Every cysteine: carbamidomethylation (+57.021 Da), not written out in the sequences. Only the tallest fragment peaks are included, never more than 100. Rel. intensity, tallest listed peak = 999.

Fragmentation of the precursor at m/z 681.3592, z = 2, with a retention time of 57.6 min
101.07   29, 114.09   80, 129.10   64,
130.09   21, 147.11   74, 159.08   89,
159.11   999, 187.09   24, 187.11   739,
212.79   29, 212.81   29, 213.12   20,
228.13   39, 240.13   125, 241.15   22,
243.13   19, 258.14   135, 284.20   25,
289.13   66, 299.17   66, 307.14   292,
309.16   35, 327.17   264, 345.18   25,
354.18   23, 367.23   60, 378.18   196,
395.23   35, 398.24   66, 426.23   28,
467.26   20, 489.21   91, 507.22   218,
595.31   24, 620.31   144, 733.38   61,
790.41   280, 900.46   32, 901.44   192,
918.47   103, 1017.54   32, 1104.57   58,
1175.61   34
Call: SVASVQGLIEACK - 0.99
Chemical formula: C57H100N16O20S
Theoretical neutral mass: 1360.7021 Da
Precursor mass error: +1.3 ppm
Precursor neutral mass: 1360.704 Da
Explained peaks:
147.11: y1
307.14: y2
378.18: y3
507.22: y4
620.31: y5
733.38: y6
790.41: y7
918.47: y8
1017.54: y9
1104.57: y10
1175.61: y11
187.11: b2
258.14: b3
345.18: b4
129.10: y1-H2O
130.09: y1-NH3
289.13: y2-H2O
489.21: y4-H2O
900.46: y8-H2O
901.44: y8-NH3
240.13: b3-H2O
327.17: b4-H2O
426.23: b5-H2O
159.11: a2
159.08: int. AS
228.13: int. VQ
243.13: int. IE
284.20: int. GLI
299.17: int. QGL
398.24: int. VQGL
101.07: Q immonium

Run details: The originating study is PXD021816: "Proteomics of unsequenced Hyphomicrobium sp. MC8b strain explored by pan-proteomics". Organism(s): Hyphomicrobium sp. MC8b. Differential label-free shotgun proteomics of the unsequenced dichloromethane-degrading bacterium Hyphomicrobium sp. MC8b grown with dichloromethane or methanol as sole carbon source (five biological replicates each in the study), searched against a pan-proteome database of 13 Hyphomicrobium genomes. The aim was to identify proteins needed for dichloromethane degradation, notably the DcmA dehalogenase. Protein digestion was performed with trypsin. Acquired on Q Exactive HF.